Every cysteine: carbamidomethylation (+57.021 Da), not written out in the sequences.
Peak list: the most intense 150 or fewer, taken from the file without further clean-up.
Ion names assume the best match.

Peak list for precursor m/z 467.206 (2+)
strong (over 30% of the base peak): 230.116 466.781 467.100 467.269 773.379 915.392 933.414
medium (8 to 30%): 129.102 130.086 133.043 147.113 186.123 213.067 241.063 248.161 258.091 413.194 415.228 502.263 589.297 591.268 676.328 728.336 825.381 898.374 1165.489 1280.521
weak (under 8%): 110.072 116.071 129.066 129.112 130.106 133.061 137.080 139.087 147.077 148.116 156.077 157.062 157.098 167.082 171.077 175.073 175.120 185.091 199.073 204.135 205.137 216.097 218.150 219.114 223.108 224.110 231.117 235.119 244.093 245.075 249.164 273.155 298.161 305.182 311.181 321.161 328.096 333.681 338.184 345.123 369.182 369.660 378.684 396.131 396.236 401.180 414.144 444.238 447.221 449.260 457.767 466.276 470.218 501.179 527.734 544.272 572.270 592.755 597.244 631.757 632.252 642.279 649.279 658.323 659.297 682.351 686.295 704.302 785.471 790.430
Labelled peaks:
y1: 133.061
y2: 230.116
y4: 415.228
y5: 502.263
y6: 589.297
y7: 676.328
y8: 773.379
b2: 258.091
b3: 345.123
b7: 704.302
b8²⁺: 401.180
y6-NH3: 572.270
y7-H2O: 658.323
y7-NH3: 659.297
y8-NH3²⁺: 378.684
b4-H2O: 414.144
b5-H2O: 501.179
b7-H2O: 686.295
a1: 133.043
parent: 933.414
internal SGK: 273.155
internal PSSSGK: 544.272
y2 M+1: 231.117
Putative peptide: CPSSSGKPN
Confidence: 99%
Also possible: none in contention
Mods: only the fixed ones; Calculated monoisotopic mass: 932.4022 Da; Share of listed intensity explained: 31%; Bond coverage: 7 of 8; Protein match: Protein LSM12 (LSM12, Q3MHD2); Position in protein: 43-51; Taxon: Homo sapiens

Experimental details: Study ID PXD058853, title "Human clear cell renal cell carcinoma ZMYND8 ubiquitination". Source organism: Homo sapiens. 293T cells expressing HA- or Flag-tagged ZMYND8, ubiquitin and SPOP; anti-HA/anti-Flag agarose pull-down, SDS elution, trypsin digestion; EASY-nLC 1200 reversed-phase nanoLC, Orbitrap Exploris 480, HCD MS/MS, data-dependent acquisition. Sample details: strain: HEK293T; material: cell lysate immunoprecipitate; genotype: overexpression of tagged ZMYND8, ubiquitin and SPOP. Proteolytic enzyme: trypsin. The peak lists were processed by MaxQuant, which moves fragments of known charge to their 1+ m/z.